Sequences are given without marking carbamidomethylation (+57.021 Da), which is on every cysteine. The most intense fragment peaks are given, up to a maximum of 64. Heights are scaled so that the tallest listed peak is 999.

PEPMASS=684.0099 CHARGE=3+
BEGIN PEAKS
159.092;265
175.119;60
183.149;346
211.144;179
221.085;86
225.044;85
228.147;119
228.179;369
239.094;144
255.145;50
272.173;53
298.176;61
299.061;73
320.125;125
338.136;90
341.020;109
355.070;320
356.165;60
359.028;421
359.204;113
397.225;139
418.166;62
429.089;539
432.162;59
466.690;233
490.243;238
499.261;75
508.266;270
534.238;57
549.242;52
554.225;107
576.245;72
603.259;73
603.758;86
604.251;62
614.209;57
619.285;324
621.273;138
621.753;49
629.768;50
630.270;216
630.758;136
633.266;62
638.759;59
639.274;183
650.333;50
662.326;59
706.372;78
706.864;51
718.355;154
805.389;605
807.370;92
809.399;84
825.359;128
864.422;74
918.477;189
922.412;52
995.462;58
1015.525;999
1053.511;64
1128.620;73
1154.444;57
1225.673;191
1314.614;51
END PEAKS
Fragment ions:
y(1) +R	175.119
y(2) +P	272.173
y(3) +S	359.204
y(4) +M	490.243
y(5) +E	619.285
y(6) +V	718.355
y(7) +S	805.389
y(8) +L	918.477
y(9) +P	1015.525
y(9)++	508.266
y(10) +L	1128.620
y(11) +P	1225.673
y(12)++ +W	706.372
b(3) +SSY	338.136
b(6) +MGL	639.274
b(7) +W	825.359
b(8) +P	922.412
y(2)-NH3	255.145
y(9)-H2O++	499.261
b(3)-H2O	320.125
b(6)-H2O	621.273
int PL-CO	183.149
int PL	211.144
int PLS	298.176
int LWP	397.225
imm. W	159.092
Sequences that fit:
- SSYMGLWPLPLSVEMSPR - 99%
Mods: none
Precursor error: +0.7 ppm
Bond coverage: 13 of 17
Source protein: Beta-hexosaminidase (HEXB, F6VE62)
Taxon: Equus caballus
Peptide ends: one end was not made by the enzyme
Stretches of unproven order: S1-Y3, M4-L6

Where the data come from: The sample was taken from Equus caballus. Sample details: material: seminal plasma. Cleaved with trypsin. Instrument: Q Exactive HF, HCD.